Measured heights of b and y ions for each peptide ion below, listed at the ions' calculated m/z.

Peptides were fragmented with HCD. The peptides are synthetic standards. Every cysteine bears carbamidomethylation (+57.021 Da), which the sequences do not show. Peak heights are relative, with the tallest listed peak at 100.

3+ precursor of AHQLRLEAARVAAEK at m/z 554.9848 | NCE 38
1057.6000(4) <y10>
944.5160(5) <y9>
815.4734(6) <y8>
796.4550(9) <y14++>
758.9208(40) <b14++>
727.9255(100) <y13++>
694.3995(23) <b13++>
663.8962(63) <y12++>
658.8809(13) <b12++>
623.3624(8) <b11++>
607.3542(4) <y11++>
606.3470(3) <b5>
573.8282(7) <b10++>
517.2980(4) <y5>
460.2591(3) <b8++>
418.2296(3) <y4>
408.2403(6) <y8++>
347.1925(2) <y3>
337.1619(10) <b3>
303.6772(5) <b5++>
276.1554(7) <y2>
209.1033(72) <b2>
147.1128(52) <y1>

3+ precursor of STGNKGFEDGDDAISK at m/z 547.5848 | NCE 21
949.4109(2) <y9>
821.3788(6) <b8>
820.3683(10) <y8>
777.3575(7) <y15++>
726.8337(100) <y14++>
705.3414(8) <y7>
698.3230(3) <y13++>
692.3362(4) <b7>
648.3199(3) <y6>
641.3015(2) <y12++>
533.2930(3) <y5>
475.2091(2) <y9++>
468.7065(5) <b9++>
418.2660(1) <y4>
411.1931(7) <b8++>
410.6878(4) <y8++>
234.1448(4) <y2>
189.0870(23) <b2>

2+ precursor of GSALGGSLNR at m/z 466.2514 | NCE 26
787.4421(4) <y8>
716.4050(17) <y7>
603.3209(100) <y6>
546.2994(19) <y5>
489.2780(4) <y4>
402.2459(2) <y3>
394.2247(2) <y8++>
386.2034(2) <b5>
358.7061(6) <y7++>
329.1819(5) <b4>
289.1619(2) <y2>
216.0979(16) <b3>
175.1190(1) <y1>
145.0608(2) <b2>

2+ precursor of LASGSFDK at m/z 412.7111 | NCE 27
711.3308(45) <y7>
640.2937(100) <y6>
553.2617(10) <y5>
496.2402(5) <y4>
409.2082(6) <y3>
320.6505(1) <y6++>
272.1605(2) <b3>
262.1397(11) <y2>
185.1284(38) <b2>
147.1128(4) <y1>